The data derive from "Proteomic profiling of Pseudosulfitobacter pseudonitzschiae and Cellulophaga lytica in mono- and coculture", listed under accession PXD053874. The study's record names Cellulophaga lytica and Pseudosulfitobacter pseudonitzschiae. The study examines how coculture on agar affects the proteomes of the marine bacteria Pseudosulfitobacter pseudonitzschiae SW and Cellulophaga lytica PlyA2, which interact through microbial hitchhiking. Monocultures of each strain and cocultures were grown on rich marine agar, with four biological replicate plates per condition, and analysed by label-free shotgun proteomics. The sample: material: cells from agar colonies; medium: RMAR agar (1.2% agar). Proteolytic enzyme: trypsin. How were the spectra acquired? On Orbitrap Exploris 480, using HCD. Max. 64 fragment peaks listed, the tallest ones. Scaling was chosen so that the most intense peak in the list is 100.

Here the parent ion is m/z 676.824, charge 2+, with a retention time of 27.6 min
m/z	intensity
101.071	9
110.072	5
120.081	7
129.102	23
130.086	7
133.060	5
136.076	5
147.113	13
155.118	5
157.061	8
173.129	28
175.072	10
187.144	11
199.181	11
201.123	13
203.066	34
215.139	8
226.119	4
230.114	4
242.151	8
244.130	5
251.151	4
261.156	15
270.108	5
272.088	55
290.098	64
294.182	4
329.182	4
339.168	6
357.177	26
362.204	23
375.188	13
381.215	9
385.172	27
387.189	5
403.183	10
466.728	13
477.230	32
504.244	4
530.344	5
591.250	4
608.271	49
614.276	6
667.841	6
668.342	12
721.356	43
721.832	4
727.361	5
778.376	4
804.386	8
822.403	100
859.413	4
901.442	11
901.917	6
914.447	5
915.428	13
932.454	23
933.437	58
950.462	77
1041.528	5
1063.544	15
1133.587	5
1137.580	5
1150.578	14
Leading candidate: SDSIQTLMDTNK, confident, 99%
Molecular formula: C54H93N15O23S | Bonds covered: 10 of 11 | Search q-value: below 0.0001 | From protein: Endonuclease/exonuclease/phosphatase (Celly_1569, F0R9R1) | Measured neutral mass: 1351.633 Da
Peak identities:
y1 +K: 147.11
y2 +N: 261.16
y3 +T: 362.20
y4 +D: 477.23
y5 +M: 608.27
y6 +L: 721.36
y7 +T: 822.40
y8 +Q: 950.46
y9 +I: 1063.54
y10 +S: 1150.58
b2 +SD: 203.07
b3 +S: 290.10
b4 +I: 403.18
y1-H2O: 129.10
y1-NH3: 130.09
y2-NH3: 244.13
y5-NH3: 591.25
y7-H2O: 804.39
y8-H2O: 932.45
y8-NH3: 933.44
y8-H2O++: 466.73
b3-H2O: 272.09
b4-H2O: 385.17
b6-H2O: 614.28
b7-H2O: 727.36
a2: 175.07
a4: 375.19
SI-CO internal: 173.13
TL-CO internal: 187.14
SI internal: 201.12
TL internal: 215.14
QT internal: 230.11
IQ internal: 242.15
SIQ internal: 329.18
imm(Q): 101.07